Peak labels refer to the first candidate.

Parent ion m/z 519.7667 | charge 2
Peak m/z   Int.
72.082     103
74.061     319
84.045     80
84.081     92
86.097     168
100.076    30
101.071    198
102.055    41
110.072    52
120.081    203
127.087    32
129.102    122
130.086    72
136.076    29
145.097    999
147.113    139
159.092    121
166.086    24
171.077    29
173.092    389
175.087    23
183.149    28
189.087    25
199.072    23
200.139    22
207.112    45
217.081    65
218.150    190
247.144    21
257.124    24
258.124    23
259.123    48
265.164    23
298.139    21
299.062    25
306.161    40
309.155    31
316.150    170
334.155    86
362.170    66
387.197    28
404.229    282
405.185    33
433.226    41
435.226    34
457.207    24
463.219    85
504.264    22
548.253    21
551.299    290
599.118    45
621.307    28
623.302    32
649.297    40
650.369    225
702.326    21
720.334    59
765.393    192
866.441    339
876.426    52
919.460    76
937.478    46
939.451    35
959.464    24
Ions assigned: {"y1": 147.113, "y2": 218.150, "y3": 404.229, "y4": 551.299, "y5": 650.369, "y6": 765.393, "y7": 866.441, "y8": 937.478, "b2": 173.092, "y1-H2O": 129.102, "y1-NH3": 130.086, "y2-H2O": 200.139, "y8-H2O": 919.460, "a1": 74.061, "a2": 145.097, "internal-TD-CO": 189.087, "internal-TD-H2O": 199.072, "internal-TD": 217.081, "internal-VF": 247.144, "internal-WA": 258.124, "internal-TDV-H2O": 298.139, "internal-FW-CO": 306.161, "internal-TDV": 316.150, "internal-FW": 334.155, "internal-DVF": 362.170, "internal-VFW": 433.226, "internal-TDVF": 463.219, "internal-VFWA": 504.264, "internal-DVFW": 548.253, "immonium V": 72.082, "immonium K-NH3": 84.081, "immonium F": 120.081, "immonium W": 159.092}
ID: TATDVFWAK, 0.99
PTMs: none
Formula: C49H71N11O14
Calculated monoisotopic mass: 1037.5182 Da
Precursor mass error: +0.6 ppm
Protein's organism: Homo sapiens

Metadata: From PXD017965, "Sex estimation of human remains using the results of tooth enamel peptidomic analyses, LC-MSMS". Sampled organism(s): Homo sapiens. Recorded for this sample: material: tooth enamel (archaeological remains). Which protease was used? None; the peptides were measured undigested. Instrument = Q Exactive.